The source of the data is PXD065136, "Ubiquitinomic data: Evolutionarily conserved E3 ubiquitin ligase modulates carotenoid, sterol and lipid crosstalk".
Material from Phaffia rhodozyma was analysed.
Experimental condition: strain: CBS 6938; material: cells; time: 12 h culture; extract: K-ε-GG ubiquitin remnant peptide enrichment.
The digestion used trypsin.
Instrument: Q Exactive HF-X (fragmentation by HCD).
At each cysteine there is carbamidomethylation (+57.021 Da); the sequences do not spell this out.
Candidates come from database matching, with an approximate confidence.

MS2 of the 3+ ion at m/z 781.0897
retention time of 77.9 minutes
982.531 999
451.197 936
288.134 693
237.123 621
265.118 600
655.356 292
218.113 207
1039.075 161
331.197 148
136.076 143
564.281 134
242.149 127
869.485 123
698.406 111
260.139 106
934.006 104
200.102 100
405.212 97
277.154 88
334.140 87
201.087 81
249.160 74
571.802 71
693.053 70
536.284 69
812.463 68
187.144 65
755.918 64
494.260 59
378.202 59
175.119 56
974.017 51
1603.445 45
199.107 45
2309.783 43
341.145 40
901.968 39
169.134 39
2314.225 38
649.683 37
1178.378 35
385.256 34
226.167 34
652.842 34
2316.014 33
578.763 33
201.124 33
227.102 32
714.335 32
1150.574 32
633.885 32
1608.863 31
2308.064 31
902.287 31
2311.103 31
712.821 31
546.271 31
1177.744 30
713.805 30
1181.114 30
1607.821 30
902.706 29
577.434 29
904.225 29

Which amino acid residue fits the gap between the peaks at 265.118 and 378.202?
The observed gap, 113.084, agrees with the residue mass of leucine or isoleucine (L/I), 113.084.

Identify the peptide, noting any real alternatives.
TYLPENLDEK[GG]ELIQRPLR, probability 99%

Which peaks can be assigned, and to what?
982.531	y15++
237.123	a2
265.118	b2
655.356	y15+++
1039.075	y16++
136.076	imm. Y
242.149	IQ internal
869.485	y13++
698.406	y10++
934.006	y14++
277.154	YL internal
249.160	YL-CO internal
693.053	y16+++
812.463	y12++
755.918	y11++
378.202	b3
175.119	y1
974.017	y15-NH3++
199.107	PE-CO internal
341.145	PEN internal
385.256	y3
227.102	PE internal
633.885	y9++